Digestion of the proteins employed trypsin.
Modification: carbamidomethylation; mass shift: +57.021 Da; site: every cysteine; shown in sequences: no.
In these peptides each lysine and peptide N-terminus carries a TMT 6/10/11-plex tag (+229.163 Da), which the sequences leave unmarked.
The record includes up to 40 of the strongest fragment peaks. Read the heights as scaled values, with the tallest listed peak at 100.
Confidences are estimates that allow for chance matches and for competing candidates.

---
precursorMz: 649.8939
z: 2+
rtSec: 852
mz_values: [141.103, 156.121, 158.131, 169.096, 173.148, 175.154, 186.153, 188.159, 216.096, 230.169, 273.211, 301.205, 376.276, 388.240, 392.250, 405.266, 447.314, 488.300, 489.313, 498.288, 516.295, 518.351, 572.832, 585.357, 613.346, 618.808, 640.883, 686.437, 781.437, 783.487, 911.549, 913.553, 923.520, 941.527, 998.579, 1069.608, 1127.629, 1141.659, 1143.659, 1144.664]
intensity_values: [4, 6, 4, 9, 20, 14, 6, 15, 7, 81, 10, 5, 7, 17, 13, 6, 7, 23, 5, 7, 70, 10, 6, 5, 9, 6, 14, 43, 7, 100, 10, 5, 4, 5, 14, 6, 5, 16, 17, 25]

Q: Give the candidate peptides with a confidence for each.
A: ASQPPAAAK (99%)

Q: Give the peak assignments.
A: 141.103 = internal PA-CO, 169.096 = internal PA, 216.096 = internal SQ, 230.169 = whole tag, 273.211 = a1, 301.205 = b1, 376.276 = y1, 388.240 = b2, 392.250 = y6²⁺, 447.314 = y2, 488.300 = a3, 498.288 = b3-H2O, 516.295 = b3, 518.351 = y3, 585.357 = a4, 613.346 = b4, 640.883 = precursor-H2O²⁺, 686.437 = y5, 781.437 = b6, 783.487 = y6, 911.549 = y7, 923.520 = b8, 998.579 = y8

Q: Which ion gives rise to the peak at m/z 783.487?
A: m/z 783.487, ion y6, the last 6 residues (PPAAAK), charge 1+.